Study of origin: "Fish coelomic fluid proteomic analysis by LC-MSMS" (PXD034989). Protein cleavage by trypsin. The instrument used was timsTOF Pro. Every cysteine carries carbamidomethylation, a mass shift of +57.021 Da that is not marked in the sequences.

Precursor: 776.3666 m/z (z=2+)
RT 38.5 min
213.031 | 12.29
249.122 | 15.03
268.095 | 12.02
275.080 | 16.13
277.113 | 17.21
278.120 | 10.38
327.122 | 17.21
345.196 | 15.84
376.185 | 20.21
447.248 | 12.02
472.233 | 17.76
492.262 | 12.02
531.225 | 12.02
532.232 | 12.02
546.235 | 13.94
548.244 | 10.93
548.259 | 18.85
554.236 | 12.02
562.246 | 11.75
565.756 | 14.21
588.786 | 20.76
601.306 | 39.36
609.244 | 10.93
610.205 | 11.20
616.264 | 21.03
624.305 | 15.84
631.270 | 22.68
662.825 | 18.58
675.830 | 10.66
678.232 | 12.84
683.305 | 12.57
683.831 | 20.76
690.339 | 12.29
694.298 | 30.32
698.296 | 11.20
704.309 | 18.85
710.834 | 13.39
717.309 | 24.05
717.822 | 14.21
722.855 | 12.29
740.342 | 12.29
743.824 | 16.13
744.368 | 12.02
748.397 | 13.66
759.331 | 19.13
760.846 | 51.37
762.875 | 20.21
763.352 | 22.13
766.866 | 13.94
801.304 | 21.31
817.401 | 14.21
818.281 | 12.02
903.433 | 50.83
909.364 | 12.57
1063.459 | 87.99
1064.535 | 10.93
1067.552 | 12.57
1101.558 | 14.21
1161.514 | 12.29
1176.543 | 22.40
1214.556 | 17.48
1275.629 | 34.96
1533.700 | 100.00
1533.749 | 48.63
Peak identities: 601.306 = y5, 903.433 = y8 +SSQ, 1063.459 = y9 +C, 532.232 = y9^2+, 1176.543 = y10 +L, 588.786 = y10^2+, 1275.629 = y11 +V, 277.113 = b2 +FE, 376.185 = b3 +V, 694.298 = b12-H2O^2+, 249.122 = a2
Matches:
  FEVLCSSQHMSVK	90%
Modified residues: only the fixed ones; Calculated mass: 1550.7221 Da; Precursor error: -2.2 ppm; Matched intensity: 27%; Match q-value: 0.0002; Precursor neutral mass: 1550.719 Da